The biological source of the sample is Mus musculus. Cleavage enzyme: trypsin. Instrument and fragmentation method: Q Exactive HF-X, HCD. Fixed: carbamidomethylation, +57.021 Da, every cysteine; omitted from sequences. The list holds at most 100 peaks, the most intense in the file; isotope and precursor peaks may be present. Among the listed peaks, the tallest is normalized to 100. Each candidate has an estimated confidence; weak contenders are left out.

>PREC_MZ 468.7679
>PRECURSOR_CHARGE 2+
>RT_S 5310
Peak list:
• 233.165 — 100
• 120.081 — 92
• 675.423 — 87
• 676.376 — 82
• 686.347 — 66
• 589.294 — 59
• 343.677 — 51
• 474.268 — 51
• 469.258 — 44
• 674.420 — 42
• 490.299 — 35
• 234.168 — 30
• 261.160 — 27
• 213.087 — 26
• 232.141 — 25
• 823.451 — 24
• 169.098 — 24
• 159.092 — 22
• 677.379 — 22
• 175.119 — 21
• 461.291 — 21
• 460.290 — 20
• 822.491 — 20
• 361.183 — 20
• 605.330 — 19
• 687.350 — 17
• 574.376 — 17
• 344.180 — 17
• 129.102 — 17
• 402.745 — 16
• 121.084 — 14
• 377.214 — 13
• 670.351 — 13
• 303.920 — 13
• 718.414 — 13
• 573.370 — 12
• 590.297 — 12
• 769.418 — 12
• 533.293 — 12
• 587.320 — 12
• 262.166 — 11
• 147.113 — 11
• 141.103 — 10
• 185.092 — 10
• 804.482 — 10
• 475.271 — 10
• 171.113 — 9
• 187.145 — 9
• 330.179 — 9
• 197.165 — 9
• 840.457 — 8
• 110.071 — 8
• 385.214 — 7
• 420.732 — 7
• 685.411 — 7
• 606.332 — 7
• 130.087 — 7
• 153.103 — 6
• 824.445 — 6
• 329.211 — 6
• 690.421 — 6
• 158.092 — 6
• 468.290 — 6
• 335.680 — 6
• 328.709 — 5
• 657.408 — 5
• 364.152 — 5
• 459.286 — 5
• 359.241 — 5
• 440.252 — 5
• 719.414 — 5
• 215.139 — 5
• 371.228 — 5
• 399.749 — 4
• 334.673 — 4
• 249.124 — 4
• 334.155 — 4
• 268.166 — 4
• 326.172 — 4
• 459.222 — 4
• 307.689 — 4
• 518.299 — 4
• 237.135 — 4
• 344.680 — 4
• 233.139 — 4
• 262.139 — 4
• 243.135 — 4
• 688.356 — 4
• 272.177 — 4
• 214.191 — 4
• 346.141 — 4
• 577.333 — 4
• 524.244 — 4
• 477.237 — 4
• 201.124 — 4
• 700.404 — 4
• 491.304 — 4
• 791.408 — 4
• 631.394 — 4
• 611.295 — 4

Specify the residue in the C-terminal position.
Arginine (R).

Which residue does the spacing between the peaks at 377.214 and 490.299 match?
The separation is 113.085, consistent with leucine or isoleucine (L/I) at residue mass 113.084.

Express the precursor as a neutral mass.
(m/z − 1.00728) × 2 = 935.521 Da.

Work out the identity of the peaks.
175.119 is y1, 377.214 is y3, 490.299 is y4, 676.376 is y5, 823.451 is y6, 261.160 is b2, 158.092 is y1-NH3, 330.179 is y5-NH3++, 233.165 is a2, 120.081 is immonium F, 159.092 is immonium W, 121.084 is immonium F M+1, 234.168 is a2 M+1, 262.166 is b2 M+1, 491.304 is y4 M+1, 677.379 is y5 M+1

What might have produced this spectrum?
IFWLTTR
Posterior probability: 99%
Likely interfering peptide: KIEFSLPDLEGR (3+, m/z 468.59): 232.141 is y2, 361.183 is y3, 371.228 is b3, 474.268 is y4, 518.299 is b4, 589.294 is y5, 605.330 is b5, 686.347 is y6, 718.414 is b6